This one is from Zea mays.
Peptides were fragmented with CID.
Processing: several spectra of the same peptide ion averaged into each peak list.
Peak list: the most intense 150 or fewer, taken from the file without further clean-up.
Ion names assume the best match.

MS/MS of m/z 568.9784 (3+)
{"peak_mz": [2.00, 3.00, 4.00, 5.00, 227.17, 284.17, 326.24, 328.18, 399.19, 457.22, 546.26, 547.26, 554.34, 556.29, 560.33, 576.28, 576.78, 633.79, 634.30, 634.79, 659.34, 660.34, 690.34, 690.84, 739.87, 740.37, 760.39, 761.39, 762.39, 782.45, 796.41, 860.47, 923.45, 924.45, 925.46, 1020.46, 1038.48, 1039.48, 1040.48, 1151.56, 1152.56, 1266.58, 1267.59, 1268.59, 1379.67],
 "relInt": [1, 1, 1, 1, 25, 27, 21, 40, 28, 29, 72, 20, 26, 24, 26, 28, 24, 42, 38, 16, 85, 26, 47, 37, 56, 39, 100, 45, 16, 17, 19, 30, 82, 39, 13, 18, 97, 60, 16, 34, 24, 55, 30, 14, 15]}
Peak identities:
- 284.17: y_2+
- 399.19: y_3+
- 546.26: y_4+
- 659.34: y_5+
- 760.39: y_6+
- 923.45: y_7+
- 1038.48: y_8+
- 1151.56: y_9+
- 576.28: y_9++
- 1266.58: y_10+
- 633.79: y_10++
- 1379.67: y_11+
- 690.34: y_11++
- 739.87: y_12++
- 796.41: y_13++
- 227.17: b_2+
- 326.24: b_3+
- 554.34: b_5+
- 782.45: b_7+
- 1020.46: y_8-H2O+
- 328.18: internal VLD
- 457.22: internal LDID
- 547.26: y_4+ iso1
- 576.78: y_9++ iso1
- 634.30: y_10++ iso1
- 634.79: y_10++ iso2
- 660.34: y_5+ iso1
- 690.84: y_11++ iso1
- 740.37: y_12++ iso1
- 761.39: y_6+ iso1
- 762.39: y_6+ iso2
- 924.45: y_7+ iso1
- 925.46: y_7+ iso2
- 1039.48: y_8+ iso1
- 1040.48: y_8+ iso2
- 1152.56: y_9+ iso1
- 1267.59: y_10+ iso1
- 1268.59: y_10+ iso2
Possible peptides: {"LLVLDIDYTLFDHK": "firm"}
Modifications: none
Calculated mass: 1703.9134 Da
Backbone bonds with an ion: 12 of 13